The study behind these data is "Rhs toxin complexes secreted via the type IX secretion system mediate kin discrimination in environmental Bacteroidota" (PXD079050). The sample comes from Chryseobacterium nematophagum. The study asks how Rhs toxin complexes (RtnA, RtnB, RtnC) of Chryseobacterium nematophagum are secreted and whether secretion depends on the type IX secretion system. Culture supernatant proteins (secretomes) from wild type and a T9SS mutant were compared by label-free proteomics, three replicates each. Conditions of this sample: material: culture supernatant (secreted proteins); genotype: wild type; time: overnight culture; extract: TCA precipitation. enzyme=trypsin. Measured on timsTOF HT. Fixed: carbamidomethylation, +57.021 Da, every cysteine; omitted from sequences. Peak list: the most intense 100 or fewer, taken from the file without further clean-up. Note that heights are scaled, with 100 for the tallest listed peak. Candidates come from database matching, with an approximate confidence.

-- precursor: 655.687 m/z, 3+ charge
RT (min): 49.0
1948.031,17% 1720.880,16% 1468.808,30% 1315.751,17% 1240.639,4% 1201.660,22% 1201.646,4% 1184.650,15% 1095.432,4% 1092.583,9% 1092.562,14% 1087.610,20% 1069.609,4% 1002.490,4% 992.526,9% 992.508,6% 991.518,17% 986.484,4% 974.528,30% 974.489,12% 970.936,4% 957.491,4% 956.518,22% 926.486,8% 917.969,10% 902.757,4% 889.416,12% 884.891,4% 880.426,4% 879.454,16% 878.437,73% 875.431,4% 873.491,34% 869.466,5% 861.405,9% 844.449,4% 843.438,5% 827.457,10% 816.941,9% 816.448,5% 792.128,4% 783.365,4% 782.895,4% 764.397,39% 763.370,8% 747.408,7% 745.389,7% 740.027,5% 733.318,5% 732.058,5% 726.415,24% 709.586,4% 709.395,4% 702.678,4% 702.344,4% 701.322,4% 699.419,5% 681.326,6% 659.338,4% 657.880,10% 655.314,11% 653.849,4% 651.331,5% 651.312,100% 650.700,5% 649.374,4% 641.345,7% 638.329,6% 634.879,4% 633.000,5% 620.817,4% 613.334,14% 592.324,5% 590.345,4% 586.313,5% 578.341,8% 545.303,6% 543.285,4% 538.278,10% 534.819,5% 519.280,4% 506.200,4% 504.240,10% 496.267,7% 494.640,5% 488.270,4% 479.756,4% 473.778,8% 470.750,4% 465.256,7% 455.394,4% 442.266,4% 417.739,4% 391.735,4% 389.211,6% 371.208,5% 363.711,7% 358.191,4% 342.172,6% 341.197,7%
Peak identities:
389.21 → y3
504.24 → y4
651.31 → y5
764.40 → y6
878.44 → y7
991.52 → y8
496.27 → y8²⁺
1092.56 → y9
869.47 → y14²⁺
926.49 → y15²⁺
613.33 → b5
726.42 → b6
363.71 → b6²⁺
873.49 → b7
974.53 → b8
1087.61 → b9
1201.66 → b10
657.88 → b11²⁺
861.41 → y7-NH3
974.49 → y8-NH3
538.28 → y9-NH3²⁺
1720.88 → y14-NH3
917.97 → y15-NH3²⁺
709.40 → b6-NH3
956.52 → b8-H2O
957.49 → b8-NH3
1069.61 → b9-H2O
1184.65 → b10-NH3
592.32 → b10-H2O²⁺
649.37 → b11-NH3²⁺
442.27 → internal TINI
992.53 → y8+i
Match: INKQELFTINIFDQNK (prob. 0.99)
Molecular formula: C89H141N23O27 | Backbone bonds with an ion: 11 of 15 | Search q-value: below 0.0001 | Organism: Chryseobacterium nematophagum | Precursor neutral mass: 1964.039 Da | Order not shown by the fragments: K3-E5, Q14-K16